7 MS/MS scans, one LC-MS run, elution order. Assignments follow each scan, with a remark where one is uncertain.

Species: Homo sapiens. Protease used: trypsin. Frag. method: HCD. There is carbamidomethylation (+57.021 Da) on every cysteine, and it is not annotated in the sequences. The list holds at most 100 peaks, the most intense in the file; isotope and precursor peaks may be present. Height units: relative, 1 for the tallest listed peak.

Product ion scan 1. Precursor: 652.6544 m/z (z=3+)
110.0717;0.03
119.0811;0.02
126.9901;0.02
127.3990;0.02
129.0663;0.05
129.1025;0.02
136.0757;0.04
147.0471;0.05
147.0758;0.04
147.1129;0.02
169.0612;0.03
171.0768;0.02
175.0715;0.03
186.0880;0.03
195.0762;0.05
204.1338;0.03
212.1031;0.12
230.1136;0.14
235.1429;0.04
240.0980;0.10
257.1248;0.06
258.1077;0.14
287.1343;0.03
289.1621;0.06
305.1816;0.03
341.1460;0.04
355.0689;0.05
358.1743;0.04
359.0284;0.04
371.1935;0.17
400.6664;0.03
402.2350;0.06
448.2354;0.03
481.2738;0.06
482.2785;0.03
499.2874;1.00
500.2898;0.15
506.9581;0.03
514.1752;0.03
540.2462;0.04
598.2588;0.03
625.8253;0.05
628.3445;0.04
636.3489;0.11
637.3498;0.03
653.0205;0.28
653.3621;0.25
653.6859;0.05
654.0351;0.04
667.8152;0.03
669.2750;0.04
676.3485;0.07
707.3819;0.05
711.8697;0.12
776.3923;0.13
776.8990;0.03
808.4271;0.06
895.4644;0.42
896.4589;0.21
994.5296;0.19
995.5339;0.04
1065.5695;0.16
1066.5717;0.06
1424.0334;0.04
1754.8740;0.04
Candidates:
  SSTQEATGQAVSTAHPPTGK at M+1, probability 0.90
Modified residues: none
Chemical formula: C80H131N25O32
Identified fragments: 147.11 [y1] | 204.13 [y2] | 305.18 [y3] | 402.24 [y4] | 499.29 [y5] | 636.35 [y6] | 707.38 [y7] | 808.43 [y8] | 895.46 [y9] | 448.24 [y9^2+] | 994.53 [y10] | 1065.57 [y11] | 625.83 [y13^2+] | 676.35 [y14^2+] | 711.87 [y15^2+] | 776.39 [y16^2+] | 175.07 [b2] | 129.10 [y1-H2O] | 481.27 [y5-H2O] | 258.11 [b3-H2O] | 147.08 [a2] | 186.09 [internal-GQ] | 212.10 [internal-TQ-H2O] | 230.11 [internal-TQ] | 257.12 [internal-GQA] | 287.13 [internal-TGQ] | 358.17 [internal-ATGQ] | 110.07 [imm. H] | 482.28 [y5-H2O 13C] | 500.29 [y5 13C] | 637.35 [y6 13C] | 776.90 [y16^2+ 13C] | 995.53 [y10 13C] | 1066.57 [y11 13C]

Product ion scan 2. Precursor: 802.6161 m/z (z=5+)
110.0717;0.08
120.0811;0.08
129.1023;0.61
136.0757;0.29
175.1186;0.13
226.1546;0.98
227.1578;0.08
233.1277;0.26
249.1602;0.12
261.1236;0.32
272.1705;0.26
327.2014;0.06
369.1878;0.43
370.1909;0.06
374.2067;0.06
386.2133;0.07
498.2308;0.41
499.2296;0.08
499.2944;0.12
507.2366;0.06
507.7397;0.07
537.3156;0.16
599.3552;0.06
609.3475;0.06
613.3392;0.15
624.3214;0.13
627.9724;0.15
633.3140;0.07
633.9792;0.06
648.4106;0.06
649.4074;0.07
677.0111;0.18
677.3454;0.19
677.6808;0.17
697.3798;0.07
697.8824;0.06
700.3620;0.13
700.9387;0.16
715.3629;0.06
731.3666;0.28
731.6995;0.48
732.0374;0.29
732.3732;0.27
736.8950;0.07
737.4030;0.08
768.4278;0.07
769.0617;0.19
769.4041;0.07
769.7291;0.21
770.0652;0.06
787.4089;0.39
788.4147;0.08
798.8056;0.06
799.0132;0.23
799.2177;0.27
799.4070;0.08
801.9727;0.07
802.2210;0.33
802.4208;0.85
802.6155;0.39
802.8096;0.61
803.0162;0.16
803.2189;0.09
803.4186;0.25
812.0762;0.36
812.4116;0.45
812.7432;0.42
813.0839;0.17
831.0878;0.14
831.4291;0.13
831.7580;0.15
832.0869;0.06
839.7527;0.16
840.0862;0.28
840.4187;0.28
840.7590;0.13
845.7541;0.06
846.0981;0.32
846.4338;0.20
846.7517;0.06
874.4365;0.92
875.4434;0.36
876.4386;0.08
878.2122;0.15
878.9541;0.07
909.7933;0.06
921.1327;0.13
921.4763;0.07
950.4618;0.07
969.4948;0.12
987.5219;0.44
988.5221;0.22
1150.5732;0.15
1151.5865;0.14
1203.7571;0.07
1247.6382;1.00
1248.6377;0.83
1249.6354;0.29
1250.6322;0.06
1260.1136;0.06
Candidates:
  [Acetyl]-RGDETREEIRHFTFTLYLETPKPYISSSNLNPR, probability 0.90
Modified residues: acetylation on the N-terminus
Chemical formula: C178H274N50O56
Identified fragments: 175.12 [y1] | 272.17 [y2] | 386.21 [y3] | 499.29 [y4] | 613.34 [y5] | 700.36 [y6] | 787.41 [y7] | 874.44 [y8] | 987.52 [y9] | 1150.57 [y10] | 1247.64 [y11] | 624.32 [y11^2+] | 736.90 [y13^2+] | 769.73 [b18^3+] | 369.19 [y3-NH3] | 950.46 [b15-H2O^2+] | 1260.11 [b20-H2O^2+] | 799.01 [prec-H2O^5+] | 226.15 [internal-PK] | 233.13 [internal-PY-CO] | 261.12 [internal-PY] | 327.20 [internal-TPK] | 374.21 [internal-PYI] | 599.36 [internal-PKPYI] | 110.07 [imm. H] | 120.08 [imm. F] | 136.08 [imm. Y] | 227.16 [internal-PK 13C] | 370.19 [y3-NH3 13C] | 737.40 [y13^2+ 13C] | 770.07 [b18^3+ 13C] | 788.41 [y7 13C] | 799.22 [prec-H2O^5+ 13C] | 875.44 [y8 13C] | 988.52 [y9 13C] | 1151.59 [y10 13C] | 1248.64 [y11 13C] | 1249.64 [y11 13C2] | 1250.63 [y11 13C3]

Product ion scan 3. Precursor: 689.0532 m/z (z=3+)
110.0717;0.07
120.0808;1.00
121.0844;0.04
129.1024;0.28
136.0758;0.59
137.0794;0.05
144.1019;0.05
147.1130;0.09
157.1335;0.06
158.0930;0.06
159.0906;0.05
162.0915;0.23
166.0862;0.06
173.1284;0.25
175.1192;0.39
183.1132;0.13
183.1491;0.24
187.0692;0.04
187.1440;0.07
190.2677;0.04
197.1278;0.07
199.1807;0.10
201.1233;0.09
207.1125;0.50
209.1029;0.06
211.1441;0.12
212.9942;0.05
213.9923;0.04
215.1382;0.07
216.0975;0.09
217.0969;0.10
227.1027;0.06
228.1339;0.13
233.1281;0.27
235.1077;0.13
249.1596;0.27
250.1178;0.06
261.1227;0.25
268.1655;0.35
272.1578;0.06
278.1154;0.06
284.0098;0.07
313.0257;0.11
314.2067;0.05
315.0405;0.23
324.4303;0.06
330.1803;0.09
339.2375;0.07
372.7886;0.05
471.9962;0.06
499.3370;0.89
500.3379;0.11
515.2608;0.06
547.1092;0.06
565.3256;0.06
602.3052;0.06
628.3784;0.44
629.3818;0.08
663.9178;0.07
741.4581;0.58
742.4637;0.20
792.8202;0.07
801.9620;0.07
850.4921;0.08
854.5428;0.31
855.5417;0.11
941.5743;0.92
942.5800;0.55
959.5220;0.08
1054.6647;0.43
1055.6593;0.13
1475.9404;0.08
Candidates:
  FSLNYNTGLISILEPVKR at M+1, probability 0.75
  FSLN[Deamidated]YNTGLISILEPVKR, probability 0.10
Identified fragments for the leading candidate: 175.12 [y1] | 499.34 [y4] | 628.38 [y5] | 741.46 [y6] | 854.54 [y7] | 941.57 [y8] | 1054.66 [y9] | 801.96 [y14^2+] | 235.11 [b2] | 158.09 [y1-NH3] | 217.10 [b2-H2O] | 330.18 [b3-H2O] | 207.11 [a2] | 173.13 [internal-SL-CO] | 183.11 [internal-SL-H2O] | 197.13 [internal-PV] | 201.12 [internal-SL] | 216.10 [internal-NT] | 227.10 [internal-EP] | 228.13 [internal-LN] | 250.12 [internal-NY-CO] | 272.16 [internal-TGL] | 278.12 [internal-NY] | 314.21 [internal-LIS] | 120.08 [imm. F] | 136.08 [imm. Y] | 121.08 [imm. F 13C] | 137.08 [imm. Y 13C] | 500.34 [y4 13C] | 629.38 [y5 13C] | 742.46 [y6 13C] | 855.54 [y7 13C] | 942.58 [y8 13C] | 1055.66 [y9 13C]

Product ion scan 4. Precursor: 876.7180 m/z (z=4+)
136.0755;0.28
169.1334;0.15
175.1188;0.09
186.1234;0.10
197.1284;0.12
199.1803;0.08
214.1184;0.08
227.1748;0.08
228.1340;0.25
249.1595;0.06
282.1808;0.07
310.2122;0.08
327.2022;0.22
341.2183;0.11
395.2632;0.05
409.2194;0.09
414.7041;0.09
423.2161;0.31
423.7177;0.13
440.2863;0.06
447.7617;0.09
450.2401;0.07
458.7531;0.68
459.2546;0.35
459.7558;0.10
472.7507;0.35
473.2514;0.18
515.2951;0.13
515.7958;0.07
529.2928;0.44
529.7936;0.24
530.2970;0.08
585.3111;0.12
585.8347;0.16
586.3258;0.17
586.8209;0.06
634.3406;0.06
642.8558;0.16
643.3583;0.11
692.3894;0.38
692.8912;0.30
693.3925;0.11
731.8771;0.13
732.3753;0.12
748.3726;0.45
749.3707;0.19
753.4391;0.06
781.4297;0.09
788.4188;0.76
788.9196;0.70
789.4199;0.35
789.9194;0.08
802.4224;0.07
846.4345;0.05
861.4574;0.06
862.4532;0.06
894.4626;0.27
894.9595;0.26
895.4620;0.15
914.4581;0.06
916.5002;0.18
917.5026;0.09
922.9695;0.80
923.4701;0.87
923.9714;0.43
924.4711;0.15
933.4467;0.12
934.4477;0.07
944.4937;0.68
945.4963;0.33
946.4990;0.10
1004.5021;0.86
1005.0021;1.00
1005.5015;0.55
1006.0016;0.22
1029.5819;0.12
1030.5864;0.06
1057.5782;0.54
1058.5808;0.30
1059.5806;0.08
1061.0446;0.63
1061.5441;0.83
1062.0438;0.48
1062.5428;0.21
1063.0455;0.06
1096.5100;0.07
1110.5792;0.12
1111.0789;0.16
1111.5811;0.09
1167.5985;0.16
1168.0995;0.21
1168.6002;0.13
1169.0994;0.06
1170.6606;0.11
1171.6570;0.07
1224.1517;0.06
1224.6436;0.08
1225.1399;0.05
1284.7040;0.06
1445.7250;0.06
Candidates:
  YGGLRSNPVILNVLYGPDLPRIYPSFTYYR, probability 0.99
Modified residues: none
Chemical formula: C166H247N41O43
Identified fragments: 175.12 [y1] | 933.45 [y7] | 1096.51 [y8] | 731.88 [y11^2+] | 788.42 [y12^2+] | 894.46 [y14^2+] | 922.97 [y15^2+] | 1004.50 [y16^2+] | 1061.04 [y17^2+] | 1110.58 [y18^2+] | 1167.60 [y19^2+] | 1224.15 [y20^2+] | 748.37 [b7] | 423.22 [b8^2+] | 944.49 [b9] | 472.75 [b9^2+] | 1057.58 [b10] | 529.29 [b10^2+] | 1170.66 [b11] | 585.83 [b11^2+] | 1284.70 [b12] | 642.86 [b12^2+] | 692.39 [b13^2+] | 1445.73 [y11-NH3] | 914.46 [y15-NH3^2+] | 414.70 [b8-NH3^2+] | 916.50 [a9] | 1029.58 [a10] | 169.13 [internal-PV-CO] | 186.12 [internal-NV-CO] | 197.13 [internal-PV] | 199.18 [internal-IL-CO] | 214.12 [internal-NV] | 227.17 [internal-IL] | 228.13 [internal-LN] | 310.21 [internal-PVI] | 327.20 [internal-LNV] | 341.22 [internal-ILN] | 440.29 [internal-VILN] | 136.08 [imm. Y] | 423.72 [b8^2+ 13C] | 473.25 [b9^2+ 13C] | 529.79 [b10^2+ 13C] | 530.30 [b10^2+ 13C2] | 643.36 [b12^2+ 13C] | 692.89 [b13^2+ 13C] | 693.39 [b13^2+ 13C2] | 732.38 [y11^2+ 13C] | 749.37 [b7 13C] | 788.92 [y12^2+ 13C] | 789.42 [y12^2+ 13C2] | 789.92 [y12^2+ 13C3] | 894.96 [y14^2+ 13C] | 895.46 [y14^2+ 13C2] | 917.50 [a9 13C] | 923.47 [y15^2+ 13C] | 923.97 [y15^2+ 13C2] | 924.47 [y15^2+ 13C3] | 934.45 [y7 13C] | 945.50 [b9 13C] | 946.50 [b9 13C2] | 1005.00 [y16^2+ 13C] | 1005.50 [y16^2+ 13C2] | 1006.00 [y16^2+ 13C3] | 1030.59 [a10 13C] | 1058.58 [b10 13C] | 1059.58 [b10 13C2] | 1061.54 [y17^2+ 13C] | 1062.04 [y17^2+ 13C2] | 1062.54 [y17^2+ 13C3] | 1111.08 [y18^2+ 13C] | 1111.58 [y18^2+ 13C2] | 1168.10 [y19^2+ 13C] | 1168.60 [y19^2+ 13C2] | 1169.10 [y19^2+ 13C3] | 1171.66 [b11 13C] | 1224.64 [y20^2+ 13C] | 1225.14 [y20^2+ 13C2]

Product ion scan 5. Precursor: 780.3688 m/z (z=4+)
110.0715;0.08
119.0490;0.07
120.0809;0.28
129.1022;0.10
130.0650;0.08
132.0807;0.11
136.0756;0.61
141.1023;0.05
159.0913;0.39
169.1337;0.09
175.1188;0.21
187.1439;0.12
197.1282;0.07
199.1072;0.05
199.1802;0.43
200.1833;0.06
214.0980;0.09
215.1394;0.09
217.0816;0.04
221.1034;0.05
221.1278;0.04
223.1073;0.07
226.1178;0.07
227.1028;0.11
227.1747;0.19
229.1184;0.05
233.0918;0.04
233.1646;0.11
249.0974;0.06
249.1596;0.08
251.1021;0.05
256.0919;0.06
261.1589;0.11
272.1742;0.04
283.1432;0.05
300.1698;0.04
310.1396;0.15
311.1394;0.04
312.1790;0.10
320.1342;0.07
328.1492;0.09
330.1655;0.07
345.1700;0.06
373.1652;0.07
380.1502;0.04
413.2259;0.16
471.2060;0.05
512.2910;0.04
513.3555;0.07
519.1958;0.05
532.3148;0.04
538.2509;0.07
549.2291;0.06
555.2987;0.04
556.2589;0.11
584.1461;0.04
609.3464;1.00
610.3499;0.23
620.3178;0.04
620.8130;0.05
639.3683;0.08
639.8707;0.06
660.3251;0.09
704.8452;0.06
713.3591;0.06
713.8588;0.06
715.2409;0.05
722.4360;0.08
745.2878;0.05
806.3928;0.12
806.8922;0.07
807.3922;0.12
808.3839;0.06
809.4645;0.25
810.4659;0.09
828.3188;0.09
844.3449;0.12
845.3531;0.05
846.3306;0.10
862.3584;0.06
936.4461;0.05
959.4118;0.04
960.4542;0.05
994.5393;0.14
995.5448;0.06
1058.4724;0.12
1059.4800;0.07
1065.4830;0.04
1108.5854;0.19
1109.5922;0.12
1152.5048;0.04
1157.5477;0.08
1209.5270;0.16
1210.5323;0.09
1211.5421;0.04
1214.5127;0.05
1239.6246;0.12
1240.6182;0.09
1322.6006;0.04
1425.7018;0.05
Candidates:
  LICDP[Oxidation]ETLDASYLWWMNGQSLPVTHR, probability 0.55
  LICDPETLDASYLW[Oxidation]WMNGQSLPVTHR, probability 0.35
The fragments leave the site open.
Identified fragments for the leading candidate: 175.12 [y1] | 312.18 [y2] | 413.23 [y3] | 512.29 [y4] | 609.35 [y5] | 722.44 [y6] | 809.46 [y7] | 994.54 [y9] | 1108.59 [y10] | 1239.62 [y11] | 620.32 [y11^2+] | 1425.70 [y12] | 713.36 [y12^2+] | 806.39 [y13^2+] | 227.17 [b2] | 704.85 [y12-NH3^2+] | 199.18 [a2] | 169.13 [internal-PV-CO] | 187.14 [internal-TL-CO] | 197.13 [internal-PV] | 215.14 [internal-TL] | 223.11 [internal-SY-CO] | 229.12 [internal-LD] | 233.09 [internal-SY-H2O] | 251.10 [internal-SY] | 272.17 [internal-LW-CO] | 300.17 [internal-LW] | 330.17 [internal-TLD] | 345.17 [internal-WW-CO] | 373.17 [internal-WW] | 110.07 [imm. H] | 136.08 [imm. Y] | 159.09 [imm. W] | 200.18 [a2 13C] | 610.35 [y5 13C] | 713.86 [y12^2+ 13C] | 806.89 [y13^2+ 13C] | 807.39 [y13^2+ 13C2] | 810.47 [y7 13C] | 995.54 [y9 13C] | 1109.59 [y10 13C] | 1240.62 [y11 13C]

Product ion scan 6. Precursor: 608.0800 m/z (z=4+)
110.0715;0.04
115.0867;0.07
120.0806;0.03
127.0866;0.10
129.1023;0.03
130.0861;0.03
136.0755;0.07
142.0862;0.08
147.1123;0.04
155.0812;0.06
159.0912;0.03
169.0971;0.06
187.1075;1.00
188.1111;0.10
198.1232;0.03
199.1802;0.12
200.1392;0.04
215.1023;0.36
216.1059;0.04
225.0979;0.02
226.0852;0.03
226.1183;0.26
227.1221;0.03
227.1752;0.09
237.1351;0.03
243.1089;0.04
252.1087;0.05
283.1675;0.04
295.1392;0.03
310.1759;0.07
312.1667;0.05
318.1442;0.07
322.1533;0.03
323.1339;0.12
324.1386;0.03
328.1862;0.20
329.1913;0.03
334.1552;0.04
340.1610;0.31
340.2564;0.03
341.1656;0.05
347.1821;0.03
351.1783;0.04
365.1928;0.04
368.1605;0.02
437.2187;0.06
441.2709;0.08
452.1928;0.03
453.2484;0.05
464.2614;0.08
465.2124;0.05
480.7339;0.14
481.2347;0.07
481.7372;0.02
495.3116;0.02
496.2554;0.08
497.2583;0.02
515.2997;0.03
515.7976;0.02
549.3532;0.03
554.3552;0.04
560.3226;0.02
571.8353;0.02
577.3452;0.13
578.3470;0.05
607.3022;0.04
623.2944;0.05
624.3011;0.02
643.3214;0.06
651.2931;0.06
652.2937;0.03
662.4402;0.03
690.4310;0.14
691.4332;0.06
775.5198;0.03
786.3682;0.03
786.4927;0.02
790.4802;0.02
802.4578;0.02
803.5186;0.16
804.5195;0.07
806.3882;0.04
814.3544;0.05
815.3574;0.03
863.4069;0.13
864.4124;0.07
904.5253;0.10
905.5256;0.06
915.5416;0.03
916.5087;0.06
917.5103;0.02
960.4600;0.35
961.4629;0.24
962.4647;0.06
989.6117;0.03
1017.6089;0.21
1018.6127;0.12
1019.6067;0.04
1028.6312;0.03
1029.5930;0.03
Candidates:
  DVLLLVHNLPQNLPGYFWYK, probability 0.99
Modified residues: none
Chemical formula: C119H173N27O28
Identified fragments: 147.11 [y1] | 310.18 [y2] | 496.26 [y3] | 643.32 [y4] | 806.39 [y5] | 863.41 [y6] | 960.46 [y7] | 480.73 [y7^2+] | 215.10 [b2] | 328.19 [b3] | 441.27 [b4] | 554.36 [b5] | 790.48 [b7] | 904.53 [b8] | 1017.61 [b9] | 129.10 [y1-H2O] | 130.09 [y1-NH3] | 187.11 [a2] | 989.61 [a9] | 127.09 [internal-PG-CO] | 155.08 [internal-PG] | 198.12 [internal-PQ-CO] | 199.18 [internal-LL-CO] | 226.12 [internal-PQ] | 227.18 [internal-LL] | 237.14 [internal-VH] | 243.11 [internal-QN] | 252.11 [internal-HN] | 318.14 [internal-PGY] | 334.16 [internal-FW] | 340.16 [internal-PQN] | 340.26 [internal-LLL] | 351.18 [internal-VHN] | 365.19 [internal-HNL] | 368.16 [internal-GYF] | 453.25 [internal-NLPQ] | 464.26 [internal-LVHN] | 465.21 [internal-PGYF] | 651.29 [internal-PGYFW] | 814.35 [internal-PGYFWY] | 110.07 [imm. H] | 120.08 [imm. F] | 136.08 [imm. Y] | 159.09 [imm. W] | 188.11 [a2 13C] | 216.11 [b2 13C] | 227.12 [internal-PQ 13C] | 329.19 [b3 13C] | 341.17 [internal-PQN 13C] | 481.23 [y7^2+ 13C] | 481.74 [y7^2+ 13C2] | 497.26 [y3 13C] | 652.29 [internal-PGYFW 13C] | 815.36 [internal-PGYFWY 13C] | 864.41 [y6 13C] | 905.53 [b8 13C] | 961.46 [y7 13C] | 962.46 [y7 13C2] | 1018.61 [b9 13C]

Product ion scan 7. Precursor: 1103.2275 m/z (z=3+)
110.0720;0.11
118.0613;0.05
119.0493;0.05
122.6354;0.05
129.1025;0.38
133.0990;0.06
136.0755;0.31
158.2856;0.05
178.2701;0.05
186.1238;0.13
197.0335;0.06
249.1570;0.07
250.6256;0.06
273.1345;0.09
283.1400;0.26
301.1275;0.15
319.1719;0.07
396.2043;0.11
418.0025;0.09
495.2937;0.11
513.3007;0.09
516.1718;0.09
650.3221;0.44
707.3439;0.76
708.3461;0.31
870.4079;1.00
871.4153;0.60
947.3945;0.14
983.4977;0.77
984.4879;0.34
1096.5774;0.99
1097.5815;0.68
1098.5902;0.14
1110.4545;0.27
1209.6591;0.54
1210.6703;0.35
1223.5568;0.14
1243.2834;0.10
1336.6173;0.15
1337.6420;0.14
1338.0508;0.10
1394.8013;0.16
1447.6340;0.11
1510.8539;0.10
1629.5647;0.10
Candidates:
  GEMTDLYHYIISYIVDGKIIIYGPAYSGR, probability 0.90
Modified residues: none
Chemical formula: C154H231N35O44S
Identified fragments: 319.17 [y3] | 650.32 [y6] | 707.34 [y7] | 870.41 [y8] | 983.50 [y9] | 1096.58 [y10] | 1209.66 [y11] | 1394.80 [y13] | 947.39 [b8] | 1110.45 [b9] | 1223.56 [b10] | 1336.62 [b11] | 516.17 [b5-H2O] | 186.12 [internal-GK] | 273.13 [internal-YH-CO] | 301.13 [internal-YH] | 110.07 [imm. H] | 136.08 [imm. Y] | 708.35 [y7 13C] | 871.42 [y8 13C] | 1097.58 [y10 13C] | 1098.59 [y10 13C2] | 1210.67 [y11 13C]